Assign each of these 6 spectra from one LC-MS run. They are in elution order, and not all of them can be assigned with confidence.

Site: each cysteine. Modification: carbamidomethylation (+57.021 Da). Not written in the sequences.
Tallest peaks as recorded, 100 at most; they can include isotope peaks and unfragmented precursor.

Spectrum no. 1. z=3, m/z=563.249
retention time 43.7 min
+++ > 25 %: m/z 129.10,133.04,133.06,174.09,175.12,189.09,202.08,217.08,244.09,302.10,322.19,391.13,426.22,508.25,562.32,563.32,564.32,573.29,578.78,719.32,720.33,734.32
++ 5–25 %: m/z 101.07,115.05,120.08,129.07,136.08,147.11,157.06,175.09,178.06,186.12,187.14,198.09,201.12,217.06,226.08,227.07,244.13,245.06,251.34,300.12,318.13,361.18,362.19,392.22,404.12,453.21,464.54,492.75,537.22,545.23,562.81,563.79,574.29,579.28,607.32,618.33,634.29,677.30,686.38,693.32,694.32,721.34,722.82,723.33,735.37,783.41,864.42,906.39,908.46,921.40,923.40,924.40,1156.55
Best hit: no confident match
Neutral mass: 1686.725 Da

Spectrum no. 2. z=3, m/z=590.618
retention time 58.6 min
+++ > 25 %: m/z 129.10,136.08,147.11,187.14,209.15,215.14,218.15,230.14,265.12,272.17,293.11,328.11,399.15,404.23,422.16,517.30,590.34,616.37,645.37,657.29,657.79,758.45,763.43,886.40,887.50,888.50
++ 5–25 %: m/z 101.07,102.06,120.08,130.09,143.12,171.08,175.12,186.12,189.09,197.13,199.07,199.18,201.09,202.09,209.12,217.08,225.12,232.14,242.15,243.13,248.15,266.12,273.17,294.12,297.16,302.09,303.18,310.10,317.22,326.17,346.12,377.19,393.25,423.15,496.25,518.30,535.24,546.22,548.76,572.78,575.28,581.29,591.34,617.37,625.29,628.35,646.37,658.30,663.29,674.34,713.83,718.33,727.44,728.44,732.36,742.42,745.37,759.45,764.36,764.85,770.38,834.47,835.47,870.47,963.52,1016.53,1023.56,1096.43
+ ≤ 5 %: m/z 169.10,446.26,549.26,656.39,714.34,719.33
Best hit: ELTLGEVNRM(ox)DYDAK 85%
Protein match: Tagatose-6-phosphate kinase (BSQ49_00325, A0A3Q8CAS1)
Neutral mass: 1768.832 Da
Peaks accounted for: 102.06 [a1], 129.10 [y1-H2O], 130.09 [y1-NH3], 136.08 [imm(Y)], 147.11 [y1], 215.14 [a2], 218.15 [y2], 225.12 [b2-H2O], 243.13 [b2], 326.17 [b3-H2O], 496.25 [y4], 625.29 [y11-CH4SO++], 657.29 [y11++], 657.79 [y11++ isotope], 658.30 [y11++ 2nd isotope], 713.83 [y12++], 714.34 [y12++ isotope], 732.36 [y13-CH4SO++], 764.36 [y13++], 764.85 [y13++ isotope]

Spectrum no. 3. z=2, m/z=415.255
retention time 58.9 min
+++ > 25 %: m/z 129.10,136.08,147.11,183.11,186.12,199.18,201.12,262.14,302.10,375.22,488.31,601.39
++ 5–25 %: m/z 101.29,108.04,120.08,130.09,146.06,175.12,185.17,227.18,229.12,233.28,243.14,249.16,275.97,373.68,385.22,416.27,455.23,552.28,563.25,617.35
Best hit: EVLIIDK 90%
Protein match: Histidine phosphatase (BSQ49_10835, A0A3S6QRA2)
Neutral mass: 828.495 Da
Peaks accounted for: 129.10 [y1-H2O], 130.09 [y1-NH3], 147.11 [y1], 199.18 [int. LI-CO], 201.12 [a2], 227.18 [int. LI], 229.12 [b2], 262.14 [y2], 375.22 [y3], 488.31 [y4], 601.39 [y5]

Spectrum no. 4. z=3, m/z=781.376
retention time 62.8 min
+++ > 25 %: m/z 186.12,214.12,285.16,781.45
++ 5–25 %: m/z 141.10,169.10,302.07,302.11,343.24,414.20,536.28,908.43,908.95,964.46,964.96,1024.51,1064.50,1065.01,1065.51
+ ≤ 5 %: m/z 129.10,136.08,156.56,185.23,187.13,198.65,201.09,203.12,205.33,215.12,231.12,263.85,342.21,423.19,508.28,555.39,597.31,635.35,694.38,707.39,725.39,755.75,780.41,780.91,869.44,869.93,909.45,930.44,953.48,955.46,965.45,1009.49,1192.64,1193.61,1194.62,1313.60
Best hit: no confident match
Neutral mass: 2341.106 Da

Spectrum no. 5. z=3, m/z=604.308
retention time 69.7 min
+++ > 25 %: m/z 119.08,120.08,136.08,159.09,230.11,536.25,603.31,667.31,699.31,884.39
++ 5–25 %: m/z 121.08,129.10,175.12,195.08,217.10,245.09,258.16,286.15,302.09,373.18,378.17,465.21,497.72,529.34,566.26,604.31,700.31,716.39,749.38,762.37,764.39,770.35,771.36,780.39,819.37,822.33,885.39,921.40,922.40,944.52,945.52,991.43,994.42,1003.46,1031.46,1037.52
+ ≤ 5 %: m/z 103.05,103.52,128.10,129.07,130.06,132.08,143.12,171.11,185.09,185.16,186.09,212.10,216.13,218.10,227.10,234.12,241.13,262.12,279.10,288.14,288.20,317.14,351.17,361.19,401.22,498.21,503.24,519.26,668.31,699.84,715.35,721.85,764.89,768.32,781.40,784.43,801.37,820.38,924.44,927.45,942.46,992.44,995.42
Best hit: unknown
Neutral mass: 1809.902 Da
Some peaks fit a peptide that may have been co-isolated: RTDYYANFLTTNM(ox)GK, charge 3, m/z 604.28; its peaks: 351.17 [y3], 373.18 [b3], 536.25 [b4], 566.26 [y5], 667.31 [y6], 699.31 [b5], 780.39 [y7], 884.39 [b7], 1031.46 [b8]

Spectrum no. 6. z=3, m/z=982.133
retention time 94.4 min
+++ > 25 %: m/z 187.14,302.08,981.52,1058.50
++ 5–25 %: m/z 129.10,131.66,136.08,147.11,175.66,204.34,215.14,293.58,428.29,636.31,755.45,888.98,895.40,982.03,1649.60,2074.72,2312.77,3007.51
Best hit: unknown
Neutral mass: 2943.377 Da

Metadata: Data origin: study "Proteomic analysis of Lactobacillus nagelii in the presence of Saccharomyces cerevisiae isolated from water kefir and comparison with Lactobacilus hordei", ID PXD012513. Protease for the digest: trypsin. How were the spectra acquired? On Q Exactive HF, using HCD.